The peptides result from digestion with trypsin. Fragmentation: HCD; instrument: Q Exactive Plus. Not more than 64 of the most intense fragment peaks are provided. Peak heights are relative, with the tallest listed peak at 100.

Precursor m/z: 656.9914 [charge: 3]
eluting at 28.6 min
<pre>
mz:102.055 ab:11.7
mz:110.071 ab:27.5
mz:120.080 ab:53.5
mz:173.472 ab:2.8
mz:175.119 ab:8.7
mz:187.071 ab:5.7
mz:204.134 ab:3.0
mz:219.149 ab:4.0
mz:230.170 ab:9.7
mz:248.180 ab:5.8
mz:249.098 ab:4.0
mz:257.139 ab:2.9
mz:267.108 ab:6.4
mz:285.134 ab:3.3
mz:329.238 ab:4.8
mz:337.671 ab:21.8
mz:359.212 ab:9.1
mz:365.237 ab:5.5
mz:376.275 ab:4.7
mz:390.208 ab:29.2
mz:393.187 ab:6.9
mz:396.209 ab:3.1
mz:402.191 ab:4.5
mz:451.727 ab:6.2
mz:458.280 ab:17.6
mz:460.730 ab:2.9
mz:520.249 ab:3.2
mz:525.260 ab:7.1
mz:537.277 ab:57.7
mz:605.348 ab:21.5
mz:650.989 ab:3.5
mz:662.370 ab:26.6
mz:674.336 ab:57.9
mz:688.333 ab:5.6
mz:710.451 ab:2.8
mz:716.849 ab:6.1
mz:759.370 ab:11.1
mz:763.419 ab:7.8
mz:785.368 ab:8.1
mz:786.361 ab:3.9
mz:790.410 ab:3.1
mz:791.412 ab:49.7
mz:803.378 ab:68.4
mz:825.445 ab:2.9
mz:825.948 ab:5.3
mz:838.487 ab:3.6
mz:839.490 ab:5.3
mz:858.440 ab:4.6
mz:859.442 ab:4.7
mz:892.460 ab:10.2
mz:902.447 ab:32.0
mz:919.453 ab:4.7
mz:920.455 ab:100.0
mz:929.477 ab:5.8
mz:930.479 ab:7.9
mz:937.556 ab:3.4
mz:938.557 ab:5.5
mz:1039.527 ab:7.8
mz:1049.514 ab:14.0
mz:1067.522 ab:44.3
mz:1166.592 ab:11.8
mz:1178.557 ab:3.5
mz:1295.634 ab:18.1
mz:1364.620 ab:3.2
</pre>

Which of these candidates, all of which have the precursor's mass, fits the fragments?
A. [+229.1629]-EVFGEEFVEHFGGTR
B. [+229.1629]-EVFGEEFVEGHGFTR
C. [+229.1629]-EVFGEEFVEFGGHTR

Candidate A. How many b and y ions match? 23 for A, 20 for B and 20 for C.

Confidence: 99%
Peak annotations: {"y(1)+": 175.119, "y(4)+": 390.208, "y(5)+": 537.277, "y(6)+": 674.336, "y(6)++": 337.671, "y(7)+": 803.378, "y(7)++": 402.191, "y(8)+": 902.447, "y(8)++": 451.727, "y(9)+": 1049.514, "y(9)++": 525.260, "y(10)+": 1178.557, "y(12)+": 1364.620, "b(1)+": 359.212, "b(2)+": 458.280, "b(3)+": 605.348, "b(4)+": 662.370, "b(5)+": 791.412, "b(6)+": 920.455, "b(7)+": 1067.522, "b(8)+": 1166.592, "b(9)+": 1295.634, "b(10)++": 716.849, "y(5)-NH3+": 520.249, "y(7)-H2O+": 785.368, "y(7)-H2O++": 393.187, "a(5)+": 763.419, "a(6)+": 892.460, "a(7)+": 1039.527, "parent-H2O+++": 650.989, "internal GE": 187.071, "internal EH-H2O": 249.098, "internal HF-CO": 257.139, "internal EH": 267.108, "internal HF": 285.134, "immonium E": 102.055, "immonium H": 110.071, "immonium F": 120.080, "cleaved tag": 230.170}